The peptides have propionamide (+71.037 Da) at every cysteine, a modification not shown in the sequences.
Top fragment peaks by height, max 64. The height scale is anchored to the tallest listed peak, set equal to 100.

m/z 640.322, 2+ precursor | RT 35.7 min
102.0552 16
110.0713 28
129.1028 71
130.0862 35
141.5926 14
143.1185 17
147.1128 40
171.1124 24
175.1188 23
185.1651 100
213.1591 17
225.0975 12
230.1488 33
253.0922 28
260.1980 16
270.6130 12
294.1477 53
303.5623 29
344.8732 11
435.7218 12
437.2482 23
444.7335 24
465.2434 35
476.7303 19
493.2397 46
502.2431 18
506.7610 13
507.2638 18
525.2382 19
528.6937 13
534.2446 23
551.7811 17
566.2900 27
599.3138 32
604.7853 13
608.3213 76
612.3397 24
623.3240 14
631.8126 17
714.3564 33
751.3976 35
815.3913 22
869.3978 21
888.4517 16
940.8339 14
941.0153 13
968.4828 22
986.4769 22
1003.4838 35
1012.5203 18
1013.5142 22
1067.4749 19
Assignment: IVDHTSFSVM[+15.9949]K (confident, 99%)
PTMs: oxidation on M10
Elemental formula: C56H90N14O18S
Matched intensity: 68%
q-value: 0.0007
Residues the ladder does not order: I1-V2, S6-V9
Explained peaks:
  110.0713 Imm-H
  129.1028 y1-H2O
  130.0862 y1-NH3
  147.1128 y1
  185.1651 a2
  213.1591 b2
  225.0975 int. DH-CO
  230.1488 y2-CH4SO
  253.0922 int. DH
  294.1477 y2
  437.2482 a4
  444.7335 y8-CH4SO^2+
  465.2434 b4
  476.7303 y8^2+
  502.2431 y9-CH4SO^2+
  525.2382 y9-H2O^2+
  534.2446 y9^2+
  566.2900 b5
  608.3213 parent-CH4SO^2+
  631.8126 parent-NH3^2+
  714.3564 y6
  751.3976 y7-CH4SO
  815.3913 y7
  869.3978 b8-H2O
  888.4517 y8-CH4SO
  968.4828 b9-H2O
  986.4769 b9
  1003.4838 y9-CH4SO
  1067.4749 y9

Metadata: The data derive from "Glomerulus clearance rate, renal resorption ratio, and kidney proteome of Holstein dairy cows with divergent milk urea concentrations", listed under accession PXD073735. Species: Bos taurus. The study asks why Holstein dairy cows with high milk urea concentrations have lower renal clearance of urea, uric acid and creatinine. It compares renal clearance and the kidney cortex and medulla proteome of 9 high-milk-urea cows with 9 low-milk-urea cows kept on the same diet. Sample details: strain: German Holstein; material: kidney cortex and medulla; medium: total mixed ration, 15% crude protein. Cleavage enzyme: trypsin. Run on Q Exactive HF.